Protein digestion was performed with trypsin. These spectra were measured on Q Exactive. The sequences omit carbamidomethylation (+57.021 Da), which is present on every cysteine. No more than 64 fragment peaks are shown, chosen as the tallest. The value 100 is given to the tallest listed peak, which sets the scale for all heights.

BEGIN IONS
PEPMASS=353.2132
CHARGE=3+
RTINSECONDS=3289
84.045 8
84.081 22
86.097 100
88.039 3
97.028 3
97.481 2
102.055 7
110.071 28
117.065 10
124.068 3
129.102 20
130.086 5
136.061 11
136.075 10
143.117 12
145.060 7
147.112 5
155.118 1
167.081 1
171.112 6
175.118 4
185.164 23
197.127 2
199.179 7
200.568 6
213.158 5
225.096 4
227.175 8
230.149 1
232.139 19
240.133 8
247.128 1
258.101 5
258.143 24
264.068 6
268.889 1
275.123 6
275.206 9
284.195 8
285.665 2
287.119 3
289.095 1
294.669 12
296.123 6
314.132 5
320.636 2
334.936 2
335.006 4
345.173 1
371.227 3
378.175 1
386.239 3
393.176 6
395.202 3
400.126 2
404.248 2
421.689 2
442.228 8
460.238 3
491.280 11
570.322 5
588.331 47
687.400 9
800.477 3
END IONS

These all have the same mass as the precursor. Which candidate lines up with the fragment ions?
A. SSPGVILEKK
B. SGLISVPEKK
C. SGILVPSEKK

C. The b and y ion matches total 3 for A, 8 for B and 11 for C.

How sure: 0.99
Annotated peaks:
ion	m/z
Imm-E-18	84.045
Imm-K-17	84.081
Imm-L/I	86.097
Imm-E	102.055
a2	117.065
y1-18	129.102
y1-17	130.086
internal GI-28	143.117
b2	145.060
y1	147.112
internal GI	171.112
internal LV-28	185.164
internal VP	197.127
internal IL-28	199.179
internal LV	213.158
internal IL	227.175
a3	230.149
b3-18	240.133
b3	258.143
y2	275.206
internal GIL	284.195
y5-18^2	285.665
y5^2	294.669
internal PSE-18	296.123
internal PSE	314.132
internal SEK	345.173
b4	371.227
y3-18	386.239
y3	404.248
internal PSEK	442.228
y4	491.280
y5-18	570.322
y5	588.331
y6	687.400
y7	800.477